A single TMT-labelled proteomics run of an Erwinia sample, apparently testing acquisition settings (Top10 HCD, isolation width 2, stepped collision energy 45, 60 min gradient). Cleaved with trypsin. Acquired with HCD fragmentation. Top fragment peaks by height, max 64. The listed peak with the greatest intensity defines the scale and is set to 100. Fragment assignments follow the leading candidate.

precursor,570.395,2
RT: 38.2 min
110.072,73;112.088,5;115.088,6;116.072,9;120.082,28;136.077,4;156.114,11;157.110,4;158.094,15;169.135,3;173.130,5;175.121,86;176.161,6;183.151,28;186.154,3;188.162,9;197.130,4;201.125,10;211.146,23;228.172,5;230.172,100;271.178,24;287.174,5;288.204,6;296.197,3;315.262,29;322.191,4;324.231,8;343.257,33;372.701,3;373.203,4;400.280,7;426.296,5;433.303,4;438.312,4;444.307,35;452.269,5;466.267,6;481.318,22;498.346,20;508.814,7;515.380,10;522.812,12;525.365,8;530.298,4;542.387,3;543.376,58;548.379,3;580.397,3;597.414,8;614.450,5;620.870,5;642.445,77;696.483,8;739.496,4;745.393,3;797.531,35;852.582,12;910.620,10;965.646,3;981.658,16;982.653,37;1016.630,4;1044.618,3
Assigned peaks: 175.121 y1 +R; 288.204 y2 +L; 498.346 y4 +PI; 597.414 y5 +V; 696.483 y6 +V; 797.531 y7 +T; 343.257 b1 +[TMT6plex]-I; 444.307 b2 +T; 543.376 b3 +V; 642.445 b4 +V; 739.496 b5 +P; 852.582 b6 +I; 157.110 y1-H2O; 158.094 y1-NH3; 271.178 y2-NH3; 481.318 y4-NH3; 426.296 b2-H2O; 525.365 b3-H2O; 315.262 a1; 515.380 a3; 614.450 a4; 169.135 internal VP-CO; 173.130 internal TV-CO; 183.151 internal PI-CO; 197.130 internal VP; 201.125 internal TV; 211.146 internal PI; 296.197 internal VVP; 324.231 internal PIL; 112.088 immonium R-NH3; 230.172 whole tag
Call: [TMT6plex]-ITVVPILR
Confidence: 0.99
Other candidates: nothing close
Residues whose order the peaks leave open: none